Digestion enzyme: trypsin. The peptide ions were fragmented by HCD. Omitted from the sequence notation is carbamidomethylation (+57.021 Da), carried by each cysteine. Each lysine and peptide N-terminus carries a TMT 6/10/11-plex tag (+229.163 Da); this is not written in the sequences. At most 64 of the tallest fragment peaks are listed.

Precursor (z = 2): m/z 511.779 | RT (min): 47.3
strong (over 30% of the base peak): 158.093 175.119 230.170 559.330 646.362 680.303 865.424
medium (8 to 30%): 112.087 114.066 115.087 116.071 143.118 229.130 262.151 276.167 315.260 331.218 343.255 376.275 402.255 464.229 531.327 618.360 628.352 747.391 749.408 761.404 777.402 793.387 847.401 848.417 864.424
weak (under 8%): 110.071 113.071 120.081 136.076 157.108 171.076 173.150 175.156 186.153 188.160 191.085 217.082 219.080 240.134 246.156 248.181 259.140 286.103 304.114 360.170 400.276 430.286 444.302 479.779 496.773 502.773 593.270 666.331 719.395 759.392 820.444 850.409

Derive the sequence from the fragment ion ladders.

The precursor, m/z 511.779 with charge state 2+, has neutral mass 1021.543 Da.

y ladder, starting at 19.018 for water plus a proton, read from the C-terminus:
y1 175.119: +156.101 = R
y2 246.156: +71.037 = A
y4 464.229: +218.073 = a mass that would fit A + M(+15.99), or M + S
y5 593.270: +129.041 = E
y6 680.303: +87.033 = S
From the last y ion up to MH+: 342.25 = L/I with the terminal +229.16

b series (read from the N-terminus; start 1.007, a proton):
b1 343.255: +342.248 = L/I with the terminal +229.16
b2 430.286: +87.031 = S
b3 559.330: +129.044 = E
b5 777.402: +218.072 = a mass that would fit A + M(+15.99), or M + S
From the last b ion to the whole peptide (MH+ - H2O): 227.14 = a mass that would fit A + R, or L/I + N, or Q + V

What the steps support is LSE[218.072]AR; they leave the rest open. L is written for L/I.

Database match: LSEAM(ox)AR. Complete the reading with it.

AM(ox) accounts for the 218.072 gap (calc. 218.073).
The peptide's calculated mass is 1021.543 Da.

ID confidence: 95%
Fragment matches: 112.087 imm. R-NH3, 157.108 y1-H2O, 158.093 y1-NH3, 175.119 y1, 229.130 y2-NH3, 230.170 intact tag, 246.156 y2, 315.260 a1, 343.255 b1, 430.286 b2, 464.229 y4, 479.779 prec-CH4SO++, 502.773 prec-H2O++, 559.330 b3, 593.270 y5, 680.303 y6, 749.408 a5, 759.392 b5-H2O, 777.402 b5